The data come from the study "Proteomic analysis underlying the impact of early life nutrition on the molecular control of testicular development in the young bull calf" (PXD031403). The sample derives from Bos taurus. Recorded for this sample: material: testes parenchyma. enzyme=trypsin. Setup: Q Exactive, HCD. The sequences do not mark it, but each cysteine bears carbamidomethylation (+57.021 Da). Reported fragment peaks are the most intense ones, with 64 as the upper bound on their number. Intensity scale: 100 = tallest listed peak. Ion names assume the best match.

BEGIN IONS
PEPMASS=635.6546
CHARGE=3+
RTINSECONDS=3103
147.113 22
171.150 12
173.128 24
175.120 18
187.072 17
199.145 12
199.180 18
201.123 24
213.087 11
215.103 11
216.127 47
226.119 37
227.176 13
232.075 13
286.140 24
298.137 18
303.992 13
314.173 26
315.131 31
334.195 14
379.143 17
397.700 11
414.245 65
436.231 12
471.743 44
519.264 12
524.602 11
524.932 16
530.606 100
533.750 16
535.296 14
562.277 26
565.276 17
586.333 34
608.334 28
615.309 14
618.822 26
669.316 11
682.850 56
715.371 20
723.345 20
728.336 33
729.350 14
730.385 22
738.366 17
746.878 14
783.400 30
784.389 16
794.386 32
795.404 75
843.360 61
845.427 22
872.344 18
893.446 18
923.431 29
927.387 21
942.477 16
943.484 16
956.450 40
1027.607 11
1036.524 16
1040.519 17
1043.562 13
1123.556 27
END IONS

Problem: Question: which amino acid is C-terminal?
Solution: Arginine (R).

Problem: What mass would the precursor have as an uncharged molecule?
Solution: Result 1903.942 Da; calc: (m/z − 1.00728) × 3.

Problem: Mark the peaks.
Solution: y_1 (175.12) | y_4 (414.25) | y_6 (608.33) | y_7 (723.35) | y_8 (794.39) | y_8++ (397.70) | y_9 (923.43) | y_10 (1036.52) | y_11 (1123.56) | y_11++ (562.28) | y_12++ (618.82) | y_14++ (682.85) | y_15++ (746.88) | y_16++ (795.40) | y_16+++ (530.61) | b_2 (201.12) | b_7 (669.32) | y_15-NH3++ (738.37) | b_3-H2O (298.14) | a_2 (173.13) | LEA internal (314.17)

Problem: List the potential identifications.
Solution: LSDPQGALSLEADGHPAAR, near certain